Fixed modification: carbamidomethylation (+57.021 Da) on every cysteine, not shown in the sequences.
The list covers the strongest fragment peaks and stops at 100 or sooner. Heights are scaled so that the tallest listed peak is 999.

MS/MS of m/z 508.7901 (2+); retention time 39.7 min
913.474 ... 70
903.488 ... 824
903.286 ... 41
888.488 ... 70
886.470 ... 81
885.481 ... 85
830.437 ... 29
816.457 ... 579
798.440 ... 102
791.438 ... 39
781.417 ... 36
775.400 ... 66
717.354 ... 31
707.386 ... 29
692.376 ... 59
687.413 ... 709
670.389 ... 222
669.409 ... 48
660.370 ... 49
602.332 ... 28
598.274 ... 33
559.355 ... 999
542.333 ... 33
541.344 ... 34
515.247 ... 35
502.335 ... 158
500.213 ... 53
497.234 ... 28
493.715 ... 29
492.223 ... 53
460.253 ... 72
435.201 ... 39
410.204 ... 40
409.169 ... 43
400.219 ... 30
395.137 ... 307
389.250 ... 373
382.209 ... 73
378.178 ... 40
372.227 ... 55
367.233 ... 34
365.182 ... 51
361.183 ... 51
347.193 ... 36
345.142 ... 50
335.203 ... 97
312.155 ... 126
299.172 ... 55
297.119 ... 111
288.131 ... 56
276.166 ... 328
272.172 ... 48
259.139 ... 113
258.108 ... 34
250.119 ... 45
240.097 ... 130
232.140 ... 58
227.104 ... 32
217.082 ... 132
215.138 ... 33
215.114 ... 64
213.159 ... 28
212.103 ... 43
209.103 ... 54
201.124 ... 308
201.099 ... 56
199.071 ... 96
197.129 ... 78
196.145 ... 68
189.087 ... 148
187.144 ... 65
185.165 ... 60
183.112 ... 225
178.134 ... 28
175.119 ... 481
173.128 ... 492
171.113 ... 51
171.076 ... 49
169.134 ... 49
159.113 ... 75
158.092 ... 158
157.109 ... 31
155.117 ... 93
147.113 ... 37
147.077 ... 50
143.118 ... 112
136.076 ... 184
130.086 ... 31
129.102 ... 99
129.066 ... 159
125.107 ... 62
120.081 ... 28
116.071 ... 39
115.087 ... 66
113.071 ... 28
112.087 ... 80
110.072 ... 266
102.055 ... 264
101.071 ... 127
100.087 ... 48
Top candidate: LSEQGLITR (0.99)
Mods: none | Calculated mass: 1015.5662 Da | Matched intensity: 69% | Backbone bonds with an ion: 8 of 8 | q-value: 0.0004 | Precursor neutral mass: 1015.566 Da | Residues the ladder does not order: none
Peak assignments:
| m/z | ion |
|---|---|
| 101.071 | imm. Q |
| 102.055 | imm. E |
| 112.087 | imm. R-NH3 |
| 143.118 | internal GL-CO |
| 157.109 | y1-H2O |
| 158.092 | y1-NH3 |
| 171.113 | internal GL |
| 173.128 | a2 |
| 175.119 | y1 |
| 183.112 | b2-H2O |
| 187.144 | internal IT-CO |
| 189.087 | internal SE-CO |
| 197.129 | internal IT-H2O |
| 199.071 | internal SE-H2O |
| 201.124 | b2 |
| 215.138 | internal IT |
| 217.082 | internal SE |
| 240.097 | internal EQ-H2O |
| 258.108 | internal EQ |
| 259.139 | y2-NH3 |
| 276.166 | y2 |
| 299.172 | internal QGL |
| 312.155 | b3-H2O |
| 335.203 | y6-H2O^2 |
| 345.142 | internal SEQ |
| 372.227 | y3-NH3 |
| 389.250 | y3 |
| 400.219 | y7-NH3^2 |
| 497.234 | b5-H2O |
| 502.335 | y4 |
| 515.247 | b5 |
| 541.344 | y5-H2O |
| 542.333 | y5-NH3 |
| 559.355 | y5 |
| 669.409 | y6-H2O |
| 670.389 | y6-NH3 |
| 687.413 | y6 |
| 798.440 | y7-H2O |
| 816.457 | y7 |
| 885.481 | y8-H2O |
| 886.470 | y8-NH3 |
| 903.488 | y8 |

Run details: Digestion was done with trypsin. How were the spectra acquired? On Q Exactive HF, using HCD.